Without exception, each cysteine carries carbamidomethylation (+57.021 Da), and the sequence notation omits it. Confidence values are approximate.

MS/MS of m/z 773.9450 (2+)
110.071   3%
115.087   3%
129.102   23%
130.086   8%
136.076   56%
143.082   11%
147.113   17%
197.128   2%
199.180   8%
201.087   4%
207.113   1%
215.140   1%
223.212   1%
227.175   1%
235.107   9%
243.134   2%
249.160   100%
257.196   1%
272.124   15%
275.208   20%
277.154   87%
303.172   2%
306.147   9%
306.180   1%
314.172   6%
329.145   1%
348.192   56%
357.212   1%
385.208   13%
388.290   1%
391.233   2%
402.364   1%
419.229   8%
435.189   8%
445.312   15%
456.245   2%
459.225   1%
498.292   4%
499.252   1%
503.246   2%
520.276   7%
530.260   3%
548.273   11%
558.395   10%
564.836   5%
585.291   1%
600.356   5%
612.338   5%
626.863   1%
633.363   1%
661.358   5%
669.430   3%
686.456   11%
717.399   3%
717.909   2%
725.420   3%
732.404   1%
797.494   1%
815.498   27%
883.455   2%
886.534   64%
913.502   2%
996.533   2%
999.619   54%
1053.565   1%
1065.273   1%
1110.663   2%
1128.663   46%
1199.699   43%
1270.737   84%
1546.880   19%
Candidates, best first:
#1 LYAAELAEQLGIKK (prob. 0.99)
Matched intensity: 94%
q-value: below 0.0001
Protein: ORC1-type DNA replication protein (cdc6-1, A0A060HGN6)
Residues the ladder does not order: none
Interpreted peaks: 249.16 a(2), 277.15 b(2), 1270.74 y(12), 886.53 y(8), 348.19 b(3), 136.08 imm(Y), 999.62 y(9), 1128.66 y(10), 1199.70 y(11), 815.50 y(7), 129.10 y(1)-H2O, 275.21 y(2), 1546.88 prec, 147.11 y(1), 445.31 y(4), 272.12 internal AAE, 385.21 internal AAEL, 548.27 b(5), 143.08 internal AA, 686.46 y(6), 558.40 y(5), 306.15 internal YAA, 235.11 internal YA, 419.23 b(4), 435.19 internal YAAE, 130.09 y(1)-NH3, 520.28 a(5), 314.17 internal AEL, 600.36 y(11)++, 564.84 y(10)++, 661.36 b(6), 201.09 internal AE, 530.26 b(5)-H2O, 669.43 y(6)-NH3, 115.09 internal AA-CO, 717.40 y(13)++, 243.13 internal EL, 391.23 a(4), 797.49 y(7)-H2O, 207.11 internal YA-CO, 257.20 y(2)-H2O, 215.14 internal EL-CO, 633.36 a(6), 388.29 y(3), 626.86 y(12)-H2O++, 329.15 internal AEQ

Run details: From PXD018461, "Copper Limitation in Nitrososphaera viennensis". Organism: Nitrososphaera viennensis EN76. The sample: strain: EN76; material: cells; treatment: copper limitation (TETA chelator); time: 13 days; extract: TRIzol protein extract. Cleavage enzyme: trypsin. Analysis was carried out on Q Exactive Plus. Processing: isotope clusters collapsed and converted to charge 1; other peaks left as measured.